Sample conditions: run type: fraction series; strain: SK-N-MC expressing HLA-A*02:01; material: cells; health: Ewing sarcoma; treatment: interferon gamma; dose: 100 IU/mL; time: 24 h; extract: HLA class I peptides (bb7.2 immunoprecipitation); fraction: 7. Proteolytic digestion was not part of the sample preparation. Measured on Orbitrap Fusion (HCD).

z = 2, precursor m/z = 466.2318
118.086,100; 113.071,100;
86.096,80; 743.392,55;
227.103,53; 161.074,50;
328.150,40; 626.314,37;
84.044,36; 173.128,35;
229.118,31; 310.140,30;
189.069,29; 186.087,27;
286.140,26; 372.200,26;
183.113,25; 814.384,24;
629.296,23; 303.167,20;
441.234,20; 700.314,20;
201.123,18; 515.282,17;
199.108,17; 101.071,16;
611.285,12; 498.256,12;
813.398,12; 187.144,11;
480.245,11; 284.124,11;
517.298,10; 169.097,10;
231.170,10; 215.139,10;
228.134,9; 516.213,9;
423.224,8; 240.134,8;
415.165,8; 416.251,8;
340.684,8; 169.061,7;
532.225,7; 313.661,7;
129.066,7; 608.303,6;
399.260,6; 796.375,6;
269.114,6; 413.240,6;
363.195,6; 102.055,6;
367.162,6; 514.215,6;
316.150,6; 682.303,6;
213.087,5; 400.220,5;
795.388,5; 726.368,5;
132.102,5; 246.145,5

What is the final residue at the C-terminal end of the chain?
That is valine (V).

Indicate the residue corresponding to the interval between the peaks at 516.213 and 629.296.
The interval measures 113.083 and matches leucine or isoleucine (L/I), residue mass 113.084.

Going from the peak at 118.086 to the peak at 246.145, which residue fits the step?
That is a gap of 128.059, so it matches glutamine (Q) (residue mass 128.059).

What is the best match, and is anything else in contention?
GMPETLGQV
Confidence in the match: 0.99
Also possible: none found

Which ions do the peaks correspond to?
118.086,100 [y1]; 113.071,100 [?];
86.096,80 [imm L/I]; 743.392,55 [y7];
227.103,53 [PE internal]; 161.074,50 [a2];
328.150,40 [PET internal]; 626.314,37 [PETLGQ internal];
84.044,36 [imm E-H2O]; 173.128,35 [?];
229.118,31 [y2-NH3]; 310.140,30 [PET-H2O internal];
189.069,29 [b2]; 186.087,27 [GQ internal];
286.140,26 [y3-NH3]; 372.200,26 [?];
183.113,25 [?]; 814.384,24 [b8];
629.296,23 [b6]; 303.167,20 [y3];
441.234,20 [PETL internal]; 700.314,20 [?];
201.123,18 [?]; 515.282,17 [?];
199.108,17 [PE-CO internal]; 101.071,16 [imm Q];
611.285,12 [b6-H2O]; 498.256,12 [PETLG internal];
813.398,12 [?]; 187.144,11 [TL-CO internal];
480.245,11 [?]; 284.124,11 [?];
517.298,10 [y5]; 169.097,10 [?];
231.170,10 [?]; 215.139,10 [TL internal];
228.134,9 [y2-H2O]; 516.213,9 [b5];
423.224,8 [?]; 240.134,8 [?];
415.165,8 [b4]; 416.251,8 [y4];
340.684,8 [?]; 169.061,7 [?];
532.225,7 [?]; 313.661,7 [?];
129.066,7 [?]; 608.303,6 [?];
399.260,6 [?]; 796.375,6 [?];
269.114,6 [?]; 413.240,6 [?];
363.195,6 [?]; 102.055,6 [imm E];
367.162,6 [?]; 514.215,6 [?];
316.150,6 [?]; 682.303,6 [?];
213.087,5 [?]; 400.220,5 [TLGQ internal];
795.388,5 [?]; 726.368,5 [y7-NH3];
132.102,5 [?]; 246.145,5 [y2]